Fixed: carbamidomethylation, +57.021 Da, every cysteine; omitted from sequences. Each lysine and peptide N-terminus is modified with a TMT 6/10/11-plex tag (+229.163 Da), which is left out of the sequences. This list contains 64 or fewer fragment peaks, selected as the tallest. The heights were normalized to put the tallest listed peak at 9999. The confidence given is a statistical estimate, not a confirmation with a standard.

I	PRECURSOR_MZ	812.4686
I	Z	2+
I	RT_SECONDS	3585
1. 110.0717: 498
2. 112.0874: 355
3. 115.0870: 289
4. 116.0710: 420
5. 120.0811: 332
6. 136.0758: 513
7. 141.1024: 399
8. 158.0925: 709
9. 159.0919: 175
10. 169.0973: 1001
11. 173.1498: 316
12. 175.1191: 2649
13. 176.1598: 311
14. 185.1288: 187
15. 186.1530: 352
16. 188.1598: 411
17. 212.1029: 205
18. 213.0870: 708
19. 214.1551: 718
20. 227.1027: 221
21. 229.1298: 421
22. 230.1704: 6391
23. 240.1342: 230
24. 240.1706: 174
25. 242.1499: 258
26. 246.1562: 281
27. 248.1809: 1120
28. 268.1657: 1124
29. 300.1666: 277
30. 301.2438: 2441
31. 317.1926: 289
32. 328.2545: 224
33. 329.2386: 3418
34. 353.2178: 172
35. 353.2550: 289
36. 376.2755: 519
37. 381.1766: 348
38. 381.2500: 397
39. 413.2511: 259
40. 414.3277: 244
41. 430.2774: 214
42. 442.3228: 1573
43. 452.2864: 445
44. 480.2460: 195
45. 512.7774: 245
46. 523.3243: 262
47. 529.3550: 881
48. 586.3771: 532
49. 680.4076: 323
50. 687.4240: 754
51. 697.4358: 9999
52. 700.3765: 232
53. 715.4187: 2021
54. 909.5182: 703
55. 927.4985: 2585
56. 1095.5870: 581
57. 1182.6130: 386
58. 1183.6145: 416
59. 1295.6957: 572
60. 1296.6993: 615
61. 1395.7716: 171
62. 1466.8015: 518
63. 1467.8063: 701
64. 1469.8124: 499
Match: VLSGEPDPAVLAAR [99%]
Modifications: only the fixed ones | Chemical formula: C69[13C]4H123N18[15N]O22 | Calculated mass: 1622.9195 Da | Precursor error: +2.0 ppm | Explained intensity: 82% | Backbone bonds with an ion: 11 of 13 | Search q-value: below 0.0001 | Observed mass: 1622.923 Da
Ion assignments:
175.1191  y1 +R
246.1562  y2 +A
317.1926  y3 +A
430.2774  y4 +L
697.4358  y7 +PAV
909.5182  y9 +PD
1182.6130  y12 +SGE
1295.6957  y13 +L
329.2386  b1 +V
442.3228  b2 +L
529.3550  b3 +S
586.3771  b4 +G
715.4187  b5 +E
927.4985  b7 +PD
1095.5870  b9 +PA
158.0925  y1-17
229.1298  y2-17
300.1666  y3-17
413.2511  y4-17
680.4076  y7-17
301.2438  a1
414.3277  a2
687.4240  a5
141.1024  internal PA-28
169.0973  internal PA
185.1288  internal LA
213.0870  internal PD
227.1027  internal EP
268.1657  internal PAV
381.1766  internal PDPA
381.2500  internal PAVL
452.2864  internal PAVLA
480.2460  internal PDPAV
523.3243  internal PAVLAA
112.0874  imm. R-17
230.1704  whole tag
1183.6145  y12+i
1296.6993  y13+i

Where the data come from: The sample originates from Synechococcus elongatus PCC 7942 = FACHB-805. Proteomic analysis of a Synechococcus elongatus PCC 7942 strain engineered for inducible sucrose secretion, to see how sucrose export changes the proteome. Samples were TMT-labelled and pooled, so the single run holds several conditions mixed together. The sample: strain: PCC 7942. The digest was prepared with trypsin. The peptides were measured on Q Exactive HF.